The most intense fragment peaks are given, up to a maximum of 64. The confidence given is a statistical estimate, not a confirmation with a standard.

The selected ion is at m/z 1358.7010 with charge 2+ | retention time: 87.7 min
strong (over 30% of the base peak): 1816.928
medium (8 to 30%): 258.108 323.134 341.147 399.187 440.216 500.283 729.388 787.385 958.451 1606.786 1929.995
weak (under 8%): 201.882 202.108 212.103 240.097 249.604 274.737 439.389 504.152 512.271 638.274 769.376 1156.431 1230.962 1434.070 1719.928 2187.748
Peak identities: 1816.928 (y(15)) | 500.283 (y(4)) | 440.216 (b(4)-H2O) | 729.388 (y(6)) | 1929.995 (y(16)) | 958.451 (y(8)) | 787.385 (b(7)) | 341.147 (b(3)-H2O) | 1606.786 (y(13)) | 258.108 (b(2)) | 769.376 (b(7)-H2O) | 240.097 (b(2)-H2O)
Possible peptides:
#1 EQTVSELLPIYMQLLNDQTPEVR 90%
PTMs: none | Formula: C119H194N30O40S | Calculated monoisotopic mass: 2715.3789 Da | Error: +3.1 ppm | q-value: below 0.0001 | Observed mass: 2715.387 Da | Order not fixed by the main ion series: E1-Q2, T3-L7, P9-I10, Y11-L15, N16-D17, Q18-T19, P20-R23

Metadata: Proteolysis was carried out with trypsin. Fragmented using HCD.